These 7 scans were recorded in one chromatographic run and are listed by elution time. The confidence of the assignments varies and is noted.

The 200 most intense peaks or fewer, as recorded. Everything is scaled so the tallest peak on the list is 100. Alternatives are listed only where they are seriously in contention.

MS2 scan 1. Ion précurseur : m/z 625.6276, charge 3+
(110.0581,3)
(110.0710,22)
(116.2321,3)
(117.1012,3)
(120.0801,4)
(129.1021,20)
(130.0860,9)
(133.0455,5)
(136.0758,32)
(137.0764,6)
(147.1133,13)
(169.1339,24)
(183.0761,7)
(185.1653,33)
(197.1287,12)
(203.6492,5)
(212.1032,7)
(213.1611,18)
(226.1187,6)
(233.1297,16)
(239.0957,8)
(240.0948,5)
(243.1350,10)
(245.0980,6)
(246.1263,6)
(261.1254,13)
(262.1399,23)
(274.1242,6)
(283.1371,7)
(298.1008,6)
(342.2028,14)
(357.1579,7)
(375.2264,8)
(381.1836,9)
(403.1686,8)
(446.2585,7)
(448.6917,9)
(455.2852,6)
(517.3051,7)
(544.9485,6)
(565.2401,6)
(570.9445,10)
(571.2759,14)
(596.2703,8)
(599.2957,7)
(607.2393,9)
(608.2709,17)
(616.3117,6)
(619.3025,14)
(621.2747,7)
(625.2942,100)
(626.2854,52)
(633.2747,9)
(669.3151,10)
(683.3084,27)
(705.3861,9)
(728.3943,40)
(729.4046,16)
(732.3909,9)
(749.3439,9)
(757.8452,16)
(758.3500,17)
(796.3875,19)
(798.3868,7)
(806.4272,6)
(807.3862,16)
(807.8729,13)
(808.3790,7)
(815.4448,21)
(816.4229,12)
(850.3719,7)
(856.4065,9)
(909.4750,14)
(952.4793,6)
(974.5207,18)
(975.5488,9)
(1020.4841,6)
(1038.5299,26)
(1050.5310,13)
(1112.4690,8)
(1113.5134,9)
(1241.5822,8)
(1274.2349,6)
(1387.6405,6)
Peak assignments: 147.1133 -> y1; 262.1399 -> y2; 375.2264 -> y3; 446.2585 -> y4; 517.3051 -> y5; 728.3943 -> y7; 815.4448 -> y8; 952.4793 -> y9; 1241.5822 -> y11; 621.2747 -> y11²⁺; 757.8452 -> y13²⁺; 807.3862 -> y14²⁺; 261.1254 -> b2; 129.1021 -> y1-H2O; 130.0860 -> y1-NH3; 798.3868 -> y8-NH3; 669.3151 -> y12-NH3²⁺; 749.3439 -> y13-NH3²⁺; 233.1297 -> a2; 619.3025 -> p-H2O³⁺; 625.2942 -> p³⁺; 357.1579 -> int PVC(+57.02); 403.1686 -> int C(+57.02)LQ(+0.98); 110.0710 -> imm(H); 136.0758 -> imm(Y); 758.3500 -> y13²⁺+i
Putative peptide: YPVC(+57.02)LQ(+0.98)C(+57.02)HSPNAALDK picked at isotope +1 (confidence 0.70); else YPVC(+57.02)LQC(+57.02)HSPN(+0.98)AALDK picked at isotope +1 (confidence 0.20)

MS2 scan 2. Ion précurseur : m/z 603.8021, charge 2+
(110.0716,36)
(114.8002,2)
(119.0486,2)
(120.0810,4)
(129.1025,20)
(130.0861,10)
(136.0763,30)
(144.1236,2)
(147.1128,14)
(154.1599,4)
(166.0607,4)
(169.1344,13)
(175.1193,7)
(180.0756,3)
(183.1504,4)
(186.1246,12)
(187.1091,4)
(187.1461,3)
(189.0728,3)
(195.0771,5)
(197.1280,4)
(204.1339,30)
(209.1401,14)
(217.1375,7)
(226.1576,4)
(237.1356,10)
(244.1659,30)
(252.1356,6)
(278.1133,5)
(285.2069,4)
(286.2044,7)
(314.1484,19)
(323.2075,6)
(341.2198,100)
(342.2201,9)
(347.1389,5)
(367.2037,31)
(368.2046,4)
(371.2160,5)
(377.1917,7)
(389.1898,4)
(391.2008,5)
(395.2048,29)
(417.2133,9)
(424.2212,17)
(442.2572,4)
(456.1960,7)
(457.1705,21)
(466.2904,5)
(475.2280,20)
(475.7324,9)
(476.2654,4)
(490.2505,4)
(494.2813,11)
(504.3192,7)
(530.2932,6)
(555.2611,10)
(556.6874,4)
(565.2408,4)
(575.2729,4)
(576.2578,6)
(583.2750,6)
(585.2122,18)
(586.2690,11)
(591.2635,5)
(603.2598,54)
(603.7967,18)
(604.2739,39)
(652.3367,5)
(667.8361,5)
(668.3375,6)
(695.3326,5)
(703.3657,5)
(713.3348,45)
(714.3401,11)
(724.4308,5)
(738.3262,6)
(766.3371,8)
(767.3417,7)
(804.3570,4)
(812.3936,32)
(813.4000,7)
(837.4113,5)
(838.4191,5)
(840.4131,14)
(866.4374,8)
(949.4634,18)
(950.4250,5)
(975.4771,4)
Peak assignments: 147.1128 -> y1; 204.1339 -> y2; 367.2037 -> y3; 424.2212 -> y4; 555.2611 -> y5; 713.3348 -> y7; 812.3936 -> y8; 949.4634 -> y9; 475.2280 -> y9²⁺; 395.2048 -> b4; 494.2813 -> b5; 652.3367 -> b7; 840.4131 -> b9; 129.1025 -> y1-H2O; 130.0861 -> y1-NH3; 186.1246 -> y2-H2O; 187.1091 -> y2-NH3; 695.3326 -> y7-H2O; 377.1917 -> b4-H2O; 476.2654 -> b5-H2O; 209.1401 -> int HV-CO; 237.1356 -> int HV; 278.1133 -> int GYG; 347.1389 -> int GTMG; 110.0716 -> imm(H); 136.0763 -> imm(Y); 368.2046 -> y3+i; 475.7324 -> y9²⁺+i; 714.3401 -> y7+i; 813.4000 -> y8+i
Putative peptide: SGIHVGTMGYGK (confidence 0.99)
Elemental formula: C52H83N15O16S | Backbone bonds with an ion: 8 of 11

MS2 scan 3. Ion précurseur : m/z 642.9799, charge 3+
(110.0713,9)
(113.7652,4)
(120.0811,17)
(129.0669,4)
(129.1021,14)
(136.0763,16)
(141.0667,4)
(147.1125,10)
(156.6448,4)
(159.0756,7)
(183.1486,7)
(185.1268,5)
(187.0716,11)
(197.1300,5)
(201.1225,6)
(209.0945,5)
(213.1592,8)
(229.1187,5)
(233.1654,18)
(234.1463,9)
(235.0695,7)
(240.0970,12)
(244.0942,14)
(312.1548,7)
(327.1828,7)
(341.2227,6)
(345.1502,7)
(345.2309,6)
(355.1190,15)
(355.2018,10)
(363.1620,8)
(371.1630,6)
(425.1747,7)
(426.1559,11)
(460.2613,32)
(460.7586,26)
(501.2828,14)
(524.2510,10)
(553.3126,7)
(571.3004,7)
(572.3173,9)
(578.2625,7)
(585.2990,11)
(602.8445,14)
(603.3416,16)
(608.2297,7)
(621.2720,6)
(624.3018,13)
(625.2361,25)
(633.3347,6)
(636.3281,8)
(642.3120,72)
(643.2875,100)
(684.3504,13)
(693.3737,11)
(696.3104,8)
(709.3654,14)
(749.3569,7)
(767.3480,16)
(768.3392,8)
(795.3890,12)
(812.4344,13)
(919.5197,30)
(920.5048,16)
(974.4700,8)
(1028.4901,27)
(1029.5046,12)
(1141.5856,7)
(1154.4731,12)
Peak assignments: 147.1125 -> y1; 234.1463 -> y2; 585.2990 -> y5; 812.4344 -> y7; 1028.4901 -> y9; 1141.5856 -> y10; 571.3004 -> y10²⁺; 129.1021 -> y1-H2O; 795.3890 -> y7-NH3; 240.0970 -> b2-NH3; 355.1190 -> b3-NH3; 425.1747 -> b4-H2O; 426.1559 -> b4-NH3; 524.2510 -> b5-H2O; 110.0713 -> imm(H)
Putative peptide: QQDAVNELSEQVDHVSK picked at isotope +1 (confidence 0.90)
Elemental formula: C79H128N24O32 | Backbone bonds with an ion: 6 of 16

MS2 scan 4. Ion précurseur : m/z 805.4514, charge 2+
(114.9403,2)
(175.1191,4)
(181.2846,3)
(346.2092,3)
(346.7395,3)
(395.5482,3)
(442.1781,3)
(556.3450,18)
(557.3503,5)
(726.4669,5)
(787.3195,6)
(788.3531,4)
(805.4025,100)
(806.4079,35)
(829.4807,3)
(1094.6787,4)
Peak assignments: 346.2092 -> y3; 556.3450 -> y5; 1094.6787 -> y11; 557.3503 -> y5+i
Putative peptide: ISAGDAGPLTGIPIAQK picked at isotope +1 (confidence 0.60)

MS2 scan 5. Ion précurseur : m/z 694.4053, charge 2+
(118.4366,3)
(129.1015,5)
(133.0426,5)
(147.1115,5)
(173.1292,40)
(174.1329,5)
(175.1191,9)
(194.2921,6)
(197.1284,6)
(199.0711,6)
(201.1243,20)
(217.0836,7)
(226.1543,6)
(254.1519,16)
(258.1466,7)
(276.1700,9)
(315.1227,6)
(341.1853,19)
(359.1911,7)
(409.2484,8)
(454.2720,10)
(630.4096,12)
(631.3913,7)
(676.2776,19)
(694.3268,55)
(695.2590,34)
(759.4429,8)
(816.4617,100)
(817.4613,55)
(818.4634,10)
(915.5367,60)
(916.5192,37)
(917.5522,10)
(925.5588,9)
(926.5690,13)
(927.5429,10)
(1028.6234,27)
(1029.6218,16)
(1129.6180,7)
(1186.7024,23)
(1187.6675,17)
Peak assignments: 175.1191 -> y1; 276.1700 -> y2; 630.4096 -> y5; 759.4429 -> y6; 816.4617 -> y7; 915.5367 -> y8; 1028.6234 -> y9; 1186.7024 -> y11; 201.1243 -> b2; 258.1466 -> b3; 359.1911 -> b4; 341.1853 -> b4-H2O; 454.2720 -> b5-H2O; 173.1292 -> a2; 174.1329 -> a2+i; 817.4613 -> y7+i; 818.4634 -> y7+2i; 1029.6218 -> y9+i
Putative peptide: SLGTLVGEQIITR picked at isotope +1 (confidence 0.99)
Elemental formula: C60H107N17O20 | Backbone bonds with an ion: 9 of 12

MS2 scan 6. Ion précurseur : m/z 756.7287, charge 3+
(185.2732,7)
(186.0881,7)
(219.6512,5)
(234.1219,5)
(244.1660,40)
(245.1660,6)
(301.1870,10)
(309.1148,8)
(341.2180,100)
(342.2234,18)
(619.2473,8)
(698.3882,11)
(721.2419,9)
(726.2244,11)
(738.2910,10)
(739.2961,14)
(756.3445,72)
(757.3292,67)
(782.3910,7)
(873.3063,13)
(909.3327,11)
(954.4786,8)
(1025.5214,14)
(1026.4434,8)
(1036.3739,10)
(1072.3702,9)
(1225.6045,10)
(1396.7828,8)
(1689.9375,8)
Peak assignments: 782.3910 -> y7; 954.4786 -> y9; 1025.5214 -> y10; 186.0881 -> b2
Putative peptide: ANM(+15.99)GANALLGISLATAHAAAQER picked at isotope +1 (confidence 0.60)

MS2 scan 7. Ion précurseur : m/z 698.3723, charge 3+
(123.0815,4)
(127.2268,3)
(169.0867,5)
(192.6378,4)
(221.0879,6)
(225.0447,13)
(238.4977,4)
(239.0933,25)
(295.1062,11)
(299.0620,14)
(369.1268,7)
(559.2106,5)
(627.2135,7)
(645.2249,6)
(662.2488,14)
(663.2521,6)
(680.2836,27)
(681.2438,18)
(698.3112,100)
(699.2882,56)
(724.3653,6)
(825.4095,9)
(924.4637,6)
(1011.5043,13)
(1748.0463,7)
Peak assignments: 724.3653 -> y6; 825.4095 -> y7; 924.4637 -> y8; 1011.5043 -> y9
Putative peptide: IGGGVLGWNNISVTGVYETR picked at isotope +1 (confidence 0.60)

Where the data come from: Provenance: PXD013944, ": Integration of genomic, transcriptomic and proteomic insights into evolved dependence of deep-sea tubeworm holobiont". Digestion protease: trypsin. Instrument: LTQ Orbitrap.